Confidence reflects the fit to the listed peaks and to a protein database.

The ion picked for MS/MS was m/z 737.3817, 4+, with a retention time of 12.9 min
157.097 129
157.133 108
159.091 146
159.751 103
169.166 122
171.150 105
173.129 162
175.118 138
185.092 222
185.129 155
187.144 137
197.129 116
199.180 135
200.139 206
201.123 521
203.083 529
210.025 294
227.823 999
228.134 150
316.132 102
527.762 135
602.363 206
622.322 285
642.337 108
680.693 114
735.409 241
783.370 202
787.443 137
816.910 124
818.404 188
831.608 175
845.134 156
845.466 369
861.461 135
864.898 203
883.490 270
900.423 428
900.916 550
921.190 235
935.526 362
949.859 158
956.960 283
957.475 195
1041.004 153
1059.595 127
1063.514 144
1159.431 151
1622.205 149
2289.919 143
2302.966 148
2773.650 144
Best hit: DIQNSVAHDQRTAEYAIVSLIMDTKK [good, 90%]
Chemical formula: C126H208N36O43S; Calculated monoisotopic mass: 2945.4917 Da; Backbone bonds with an ion: 7 of 25; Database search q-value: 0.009
Peaks accounted for: 201.12 a2; 622.32 y5; 735.41 y6; 783.37 b14++; 864.90 b15++; 900.42 b16++; 935.53 y8; 956.96 b17++; 1041.00 b19-H2O++

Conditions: Species of origin: Campylobacter jejuni. The sample: material: bacterial colonies isolated from retail chicken meat; medium: selective agar, microaerobic, 37 °C; extract: whole-cell lysate, in-gel trypsin digest. Digestion protease: trypsin. Acquisition was done on Orbitrap Exploris 240.